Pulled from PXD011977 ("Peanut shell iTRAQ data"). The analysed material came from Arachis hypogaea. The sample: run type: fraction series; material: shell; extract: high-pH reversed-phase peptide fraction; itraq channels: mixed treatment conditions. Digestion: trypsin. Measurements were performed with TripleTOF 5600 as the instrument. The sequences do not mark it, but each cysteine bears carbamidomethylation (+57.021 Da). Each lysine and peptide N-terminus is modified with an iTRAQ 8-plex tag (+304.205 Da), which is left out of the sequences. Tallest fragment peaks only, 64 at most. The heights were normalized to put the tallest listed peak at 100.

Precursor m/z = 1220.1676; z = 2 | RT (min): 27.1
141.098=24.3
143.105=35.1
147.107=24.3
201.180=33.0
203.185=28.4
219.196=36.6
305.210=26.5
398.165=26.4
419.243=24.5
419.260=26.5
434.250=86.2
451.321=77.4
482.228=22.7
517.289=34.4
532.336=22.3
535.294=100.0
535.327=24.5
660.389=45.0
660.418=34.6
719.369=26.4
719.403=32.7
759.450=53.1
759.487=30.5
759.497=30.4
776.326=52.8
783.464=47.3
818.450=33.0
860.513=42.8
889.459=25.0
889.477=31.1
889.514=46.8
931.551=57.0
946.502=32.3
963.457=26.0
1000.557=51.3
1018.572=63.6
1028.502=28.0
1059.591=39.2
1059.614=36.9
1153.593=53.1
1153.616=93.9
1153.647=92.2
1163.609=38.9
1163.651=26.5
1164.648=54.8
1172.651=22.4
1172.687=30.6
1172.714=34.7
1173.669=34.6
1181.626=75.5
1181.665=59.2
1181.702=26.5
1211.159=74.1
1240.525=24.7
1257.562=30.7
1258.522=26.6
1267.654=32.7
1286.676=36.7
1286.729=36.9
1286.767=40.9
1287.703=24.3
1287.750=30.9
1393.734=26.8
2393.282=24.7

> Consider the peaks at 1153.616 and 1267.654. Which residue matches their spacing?
The peaks are 114.038 apart, matching asparagine (N) with residue mass 114.043.

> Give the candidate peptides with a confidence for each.
ETPSVAGIINPGSEGFQK
Est. probability: 0.99

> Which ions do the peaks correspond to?
* 535.294 = b2
* 1153.616 = y8
* 434.250 = b1
* 451.321 = y1
* 1211.159 = parent-H2O++
* 783.464 = y4
* 1059.591 = b8
* 1286.729 = b10
* 517.289 = b2-H2O
* 818.450 = b5
* 1267.654 = y9
* 946.502 = b7
* 889.477 = b6
* 1172.687 = b9
* 305.210 = intact tag

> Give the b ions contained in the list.
b1, b2, b5, b6, b7, b8, b9 and b10.

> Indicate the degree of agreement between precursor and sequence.
A theoretical m/z of 1220.1706 puts the error at -2.5 ppm.